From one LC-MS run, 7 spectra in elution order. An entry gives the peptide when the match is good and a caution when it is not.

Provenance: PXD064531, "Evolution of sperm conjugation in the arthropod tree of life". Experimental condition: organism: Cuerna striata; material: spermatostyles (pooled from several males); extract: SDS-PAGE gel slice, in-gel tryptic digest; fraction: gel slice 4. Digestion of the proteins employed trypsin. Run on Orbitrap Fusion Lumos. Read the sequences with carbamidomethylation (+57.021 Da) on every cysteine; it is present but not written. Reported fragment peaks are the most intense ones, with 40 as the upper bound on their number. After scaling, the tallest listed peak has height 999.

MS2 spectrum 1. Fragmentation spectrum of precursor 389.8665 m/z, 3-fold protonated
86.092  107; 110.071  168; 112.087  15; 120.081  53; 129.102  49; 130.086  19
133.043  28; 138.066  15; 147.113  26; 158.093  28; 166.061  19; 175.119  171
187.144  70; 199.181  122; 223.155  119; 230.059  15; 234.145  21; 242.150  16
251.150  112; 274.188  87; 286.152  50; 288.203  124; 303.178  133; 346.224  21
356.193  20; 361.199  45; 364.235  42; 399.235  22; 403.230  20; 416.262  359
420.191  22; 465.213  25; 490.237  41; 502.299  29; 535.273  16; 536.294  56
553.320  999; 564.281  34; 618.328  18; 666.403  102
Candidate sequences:
- KSGM[+15.9949]M[+15.9949]VIDVR [fairly confident]
Mods: oxidation on M4 and oxidation on M5 | Mass error: -0.9 ppm | Bond coverage: 4 of 9
Peak annotations: 175.119 [y1 +R], 274.188 [y2 +V], 502.299 [y4 +ID], 420.191 [b4], 158.093 [y1-NH3], 356.193 [b4-CH4SO], 112.087 [imm R-NH3]

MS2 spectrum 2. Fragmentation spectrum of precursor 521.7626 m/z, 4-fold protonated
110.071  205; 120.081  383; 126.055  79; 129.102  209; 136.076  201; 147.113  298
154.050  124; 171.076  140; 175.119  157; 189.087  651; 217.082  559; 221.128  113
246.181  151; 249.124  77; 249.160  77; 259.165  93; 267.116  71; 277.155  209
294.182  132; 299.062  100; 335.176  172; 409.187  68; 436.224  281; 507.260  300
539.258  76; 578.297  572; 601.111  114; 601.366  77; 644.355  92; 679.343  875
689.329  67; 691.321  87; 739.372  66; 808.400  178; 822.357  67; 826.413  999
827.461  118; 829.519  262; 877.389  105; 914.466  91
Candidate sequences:
- ITSHGSGVLQQVGSGHSYGGR [tentative]
Peak annotations: 175.119 [y1 +R], 539.258 [y5], 877.389 [y9], 739.372 [b8], 808.400 [b17-NH3²⁺], 110.071 [imm H], 136.076 [imm Y]
Another precursor seems to contribute: SEFTAATGMK [z=2] - 147.113 [y1], 217.082 [b2], 335.176 [y3], 436.224 [y4], 507.260 [y5], 578.297 [y6], 679.343 [y7], 826.413 [y8]

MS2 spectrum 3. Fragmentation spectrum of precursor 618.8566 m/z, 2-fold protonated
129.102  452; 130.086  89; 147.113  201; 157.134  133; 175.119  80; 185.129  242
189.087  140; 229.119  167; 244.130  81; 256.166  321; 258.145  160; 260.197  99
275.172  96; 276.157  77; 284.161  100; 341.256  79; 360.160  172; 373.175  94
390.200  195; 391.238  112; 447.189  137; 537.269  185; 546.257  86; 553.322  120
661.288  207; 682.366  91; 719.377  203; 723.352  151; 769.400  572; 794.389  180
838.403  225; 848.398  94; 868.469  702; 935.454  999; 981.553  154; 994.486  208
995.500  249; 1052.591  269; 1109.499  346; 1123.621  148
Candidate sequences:
- LAAIVSEAHGIR [confident]
Mods: none | Mass error: +0.0 ppm | Bond coverage: 8 of 11
Peak annotations: 175.119 [y1 +R], 553.322 [y5], 682.366 [y6 +E], 769.400 [y7 +S], 868.469 [y8 +V], 981.553 [y9 +I], 1052.591 [y10 +A], 1123.621 [y11 +A], 185.129 [b2 +LA], 256.166 [b3 +A], 157.134 [a2]
Another precursor seems to contribute: KDAEAWFNEK [z=2] - 147.113 [y1], 244.130 [b2], 276.157 [y2], 390.200 [y3], 537.269 [y4], 723.352 [y5], 794.389 [y6], 848.398 [b7], 1109.499 [y9]

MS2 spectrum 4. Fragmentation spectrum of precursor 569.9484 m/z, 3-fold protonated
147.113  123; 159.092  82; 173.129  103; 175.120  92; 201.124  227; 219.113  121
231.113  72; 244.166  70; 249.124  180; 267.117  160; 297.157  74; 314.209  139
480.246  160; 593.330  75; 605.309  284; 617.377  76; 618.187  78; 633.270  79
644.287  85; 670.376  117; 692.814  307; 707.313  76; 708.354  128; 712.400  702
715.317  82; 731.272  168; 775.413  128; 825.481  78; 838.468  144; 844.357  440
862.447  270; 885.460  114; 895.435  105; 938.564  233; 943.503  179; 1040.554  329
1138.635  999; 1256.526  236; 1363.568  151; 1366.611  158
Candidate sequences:
- AM[+15.9949]YPDLYPAPDTIPK [fairly confident]
Mods: oxidation on M2 | Mass error: +0.5 ppm | Bond coverage: 5 of 14
Peak annotations: 147.113 [y1 +K], 244.166 [y2 +P], 670.376 [y6], 838.468 [y8 +PA], 707.313 [b6]

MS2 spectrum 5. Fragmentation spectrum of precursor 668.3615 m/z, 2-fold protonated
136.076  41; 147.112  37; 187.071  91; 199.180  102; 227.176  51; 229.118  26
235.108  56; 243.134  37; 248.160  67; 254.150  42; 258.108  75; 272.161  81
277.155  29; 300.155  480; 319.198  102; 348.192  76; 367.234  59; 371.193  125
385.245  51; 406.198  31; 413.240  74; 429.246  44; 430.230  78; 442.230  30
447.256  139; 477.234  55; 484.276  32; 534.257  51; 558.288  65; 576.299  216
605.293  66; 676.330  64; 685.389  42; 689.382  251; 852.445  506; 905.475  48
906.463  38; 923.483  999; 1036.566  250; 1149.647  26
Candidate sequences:
- ADLIAYLEQATK [confident]
Mods: none | Mass error: +0.2 ppm | Bond coverage: 10 of 11
Peak annotations: 147.112 [y1 +K], 248.160 [y2 +T], 319.198 [y3 +A], 447.256 [y4 +Q], 576.299 [y5 +E], 689.382 [y6 +L], 852.445 [y7 +Y], 923.483 [y8 +A], 1036.566 [y9 +I], 1149.647 [y10 +L], 187.071 [b2 +AD], 300.155 [b3 +L], 413.240 [b4 +I], 484.276 [b5 +A], 429.246 [y4-H2O], 430.230 [y4-NH3], 558.288 [y5-H2O], 905.475 [y8-H2O], 906.463 [y8-NH3], 272.161 [a3], 385.245 [a4], 199.180 [internal-LI-CO], 227.176 [internal-LI], 229.118 [internal-DL], 235.108 [internal-AY], 243.134 [internal-LE], 258.108 [internal-EQ], 277.155 [internal-YL], 348.192 [internal-IAY], 371.193 [internal-LEQ], 406.198 [internal-YLE], 442.230 [internal-LEQA], 477.234 [internal-AYLE], 534.257 [internal-YLEQ], 136.076 [imm Y]

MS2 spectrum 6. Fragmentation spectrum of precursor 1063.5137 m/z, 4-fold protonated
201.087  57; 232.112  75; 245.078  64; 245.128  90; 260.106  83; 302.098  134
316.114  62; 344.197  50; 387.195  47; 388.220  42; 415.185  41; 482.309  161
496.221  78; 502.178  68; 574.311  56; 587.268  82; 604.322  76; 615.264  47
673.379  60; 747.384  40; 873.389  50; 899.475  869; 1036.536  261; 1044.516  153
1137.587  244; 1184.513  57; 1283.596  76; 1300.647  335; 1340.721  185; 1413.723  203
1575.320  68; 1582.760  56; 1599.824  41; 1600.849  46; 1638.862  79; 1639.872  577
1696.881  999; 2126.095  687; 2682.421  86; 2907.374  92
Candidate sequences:
- AEDEGIVCVEGIAGGPVHIDYNCVPSVIYTHPEVGWVGR [fairly confident]
Mods: only the fixed ones | Mass error: +1.3 ppm | Bond coverage: 13 of 38
Peak annotations: 574.311 [y5], 673.379 [y6 +V], 899.475 [y8 +PE], 1036.536 [y9 +H], 1137.587 [y10 +T], 1300.647 [y11 +Y], 1413.723 [y12 +I], 1599.824 [y14 +SV], 1696.881 [y15 +P], 201.087 [b2 +AE], 316.114 [b3 +D], 502.178 [b5 +EG], 615.264 [b6 +I], 587.268 [a6], 232.112 [internal-VC-CO], 245.078 [internal-ED], 260.106 [internal-VC], 302.098 [internal-DEG], 415.185 [internal-DEGI]

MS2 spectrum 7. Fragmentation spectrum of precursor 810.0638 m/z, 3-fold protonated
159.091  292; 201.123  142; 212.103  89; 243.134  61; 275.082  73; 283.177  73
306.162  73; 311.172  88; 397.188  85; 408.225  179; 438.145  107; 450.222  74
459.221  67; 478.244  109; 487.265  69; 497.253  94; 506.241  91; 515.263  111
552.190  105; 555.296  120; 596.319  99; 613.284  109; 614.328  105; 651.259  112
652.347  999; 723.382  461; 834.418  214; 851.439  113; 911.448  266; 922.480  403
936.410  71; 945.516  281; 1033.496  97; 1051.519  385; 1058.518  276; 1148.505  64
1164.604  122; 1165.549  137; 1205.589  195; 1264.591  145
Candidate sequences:
- AGTVWVNCYNVLEAQAPFGGFK [fairly confident]
Mods: only the fixed ones | Mass error: +0.6 ppm | Bond coverage: 10 of 21
Peak annotations: 408.225 [y4], 555.296 [y5 +F], 652.347 [y6 +P], 723.382 [y7 +A], 851.439 [y8 +Q], 922.480 [y9 +A], 1051.519 [y10 +E], 1164.604 [y11 +L], 515.263 [b5], 614.328 [b6 +V], 1264.591 [b11], 834.418 [y8-NH3], 1033.496 [y10-H2O], 212.103 [b3-H2O], 311.172 [b4-H2O], 497.253 [b5-H2O], 596.319 [b6-H2O], 1148.505 [b10-NH3], 487.265 [a5], 201.123 [internal-TV], 243.134 [internal-LE], 275.082 [internal-NC], 438.145 [internal-NCY], 506.241 [internal-PFGGF], 552.190 [internal-NCYN], 159.091 [imm W]